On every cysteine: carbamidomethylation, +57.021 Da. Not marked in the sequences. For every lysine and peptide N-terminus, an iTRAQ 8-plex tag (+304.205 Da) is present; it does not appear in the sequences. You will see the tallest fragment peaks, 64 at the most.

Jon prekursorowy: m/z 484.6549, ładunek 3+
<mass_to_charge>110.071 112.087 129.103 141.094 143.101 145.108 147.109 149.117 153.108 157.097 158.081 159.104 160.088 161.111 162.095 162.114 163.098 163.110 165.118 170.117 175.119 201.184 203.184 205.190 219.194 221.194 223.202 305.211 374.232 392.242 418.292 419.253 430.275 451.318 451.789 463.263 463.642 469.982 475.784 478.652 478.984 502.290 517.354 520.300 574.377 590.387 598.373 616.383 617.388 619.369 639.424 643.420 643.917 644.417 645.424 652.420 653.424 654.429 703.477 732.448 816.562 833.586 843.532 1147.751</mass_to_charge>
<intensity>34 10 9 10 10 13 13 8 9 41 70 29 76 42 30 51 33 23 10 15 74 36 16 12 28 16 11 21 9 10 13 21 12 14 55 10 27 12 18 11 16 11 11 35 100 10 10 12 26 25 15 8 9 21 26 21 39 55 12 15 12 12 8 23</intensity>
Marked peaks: y1 = 175.119 | y4 = 833.586 | y6^2 = 517.354 | b1 = 419.253 | b2 = 520.300 | b3 = 619.369 | b4 = 732.448 | b6^2 = 639.424 | y2-NH3 = 590.387 | y3-NH3 = 703.477 | y4-NH3 = 816.562 | b2-H2O = 502.290 | parent-H2O^3 = 478.652 | parent-NH3^3 = 478.984 | immonium R-NH3 = 112.087 | tag ion = 305.211
Proposed peptide: NTVLLKR
Match confidence: 95%
Other possibilities: none in contention
Modified residues: only the fixed ones
Mass error: -1.1 ppm
Cleavages seen: 5 of 6
Taxon: Phaeodactylum tricornutum
Residues whose order the peaks leave open: L5-K6

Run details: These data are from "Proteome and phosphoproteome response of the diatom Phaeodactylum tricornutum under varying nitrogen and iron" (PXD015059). Sample origin: Phaeodactylum tricornutum. Sample conditions: material: cells. Proteins were cut into peptides with trypsin. The instrument was LTQ Orbitrap Velos.